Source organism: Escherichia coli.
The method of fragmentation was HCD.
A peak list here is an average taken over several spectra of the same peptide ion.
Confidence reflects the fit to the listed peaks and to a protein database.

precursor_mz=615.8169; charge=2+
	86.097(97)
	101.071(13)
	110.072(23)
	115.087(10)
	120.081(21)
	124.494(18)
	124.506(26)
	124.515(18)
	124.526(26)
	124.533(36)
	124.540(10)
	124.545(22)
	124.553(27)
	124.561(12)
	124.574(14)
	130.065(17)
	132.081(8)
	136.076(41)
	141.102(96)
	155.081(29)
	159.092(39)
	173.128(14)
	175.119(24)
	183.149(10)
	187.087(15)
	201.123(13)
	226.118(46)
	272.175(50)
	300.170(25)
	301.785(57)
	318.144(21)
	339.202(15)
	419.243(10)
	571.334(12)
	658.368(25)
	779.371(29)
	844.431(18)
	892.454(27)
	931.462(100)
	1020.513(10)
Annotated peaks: 175.119 y(1), 571.334 y(4), 658.368 y(5), 844.431 y(7), 931.462 y(8), 300.170 b(2), 272.175 a(2), 86.097 imm L/I, 159.092 imm W
Sequence: IWSGESPLWR - near certain
Formula: C58H83N15O15
Backbone bonds with an ion: 5 of 9
Source protein: Tetraacyldisaccharide 4'-kinase (lpxK, P27300)
Location: 5-14